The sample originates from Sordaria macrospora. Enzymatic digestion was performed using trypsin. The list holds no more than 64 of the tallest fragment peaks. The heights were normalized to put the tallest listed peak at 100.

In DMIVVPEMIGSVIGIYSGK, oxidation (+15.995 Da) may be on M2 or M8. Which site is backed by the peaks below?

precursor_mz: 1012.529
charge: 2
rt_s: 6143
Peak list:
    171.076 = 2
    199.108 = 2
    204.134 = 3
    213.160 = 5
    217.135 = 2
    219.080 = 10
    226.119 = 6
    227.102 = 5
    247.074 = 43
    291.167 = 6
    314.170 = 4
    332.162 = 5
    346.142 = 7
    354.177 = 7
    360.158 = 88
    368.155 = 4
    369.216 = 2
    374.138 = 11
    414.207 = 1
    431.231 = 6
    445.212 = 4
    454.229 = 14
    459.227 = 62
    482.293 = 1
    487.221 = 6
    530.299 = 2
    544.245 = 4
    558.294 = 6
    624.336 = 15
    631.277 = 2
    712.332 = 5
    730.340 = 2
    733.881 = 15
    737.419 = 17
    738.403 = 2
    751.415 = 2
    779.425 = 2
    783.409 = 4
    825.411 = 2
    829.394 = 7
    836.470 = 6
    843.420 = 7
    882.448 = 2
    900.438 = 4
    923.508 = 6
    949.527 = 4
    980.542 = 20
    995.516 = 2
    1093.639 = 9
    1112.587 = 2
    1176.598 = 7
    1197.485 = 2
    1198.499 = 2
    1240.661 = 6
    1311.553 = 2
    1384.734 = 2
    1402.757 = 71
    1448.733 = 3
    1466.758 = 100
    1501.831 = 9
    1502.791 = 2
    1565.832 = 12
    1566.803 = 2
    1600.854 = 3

When tested against b3 at 360.158, b4 at 459.227 and y14 at 1466.758, the placement at M8 holds and the placement at M2 does not. M8 is the site: DMIVVPEM[Oxidation]IGSVIGIYSGK.

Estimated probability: 99%
Fragment matches: internal-PE-CO = 199.108; y2 = 204.134; internal-IV = 213.160; a2 = 219.080; internal-PE = 227.102; b2 = 247.074; y3 = 291.167; a3 = 332.162; b3 = 360.158; internal-PEM[Oxidation] = 374.138; a4 = 431.231; y4 = 454.229; b4 = 459.227; internal-PEM[Oxidation]I = 487.221; a5 = 530.299; internal-PEM[Oxidation]IG = 544.245; b5 = 558.294; y6 = 624.336; internal-PEM[Oxidation]IGS = 631.277; y14++ = 733.881; y7 = 737.419; y15-CH4SO++ = 751.415; y15++ = 783.409; y10 = 980.542; y12 = 1240.661; y14-CH4SO = 1402.757; y14-H2O = 1448.733; y14 = 1466.758; y15-CH4SO = 1501.831; y15 = 1565.832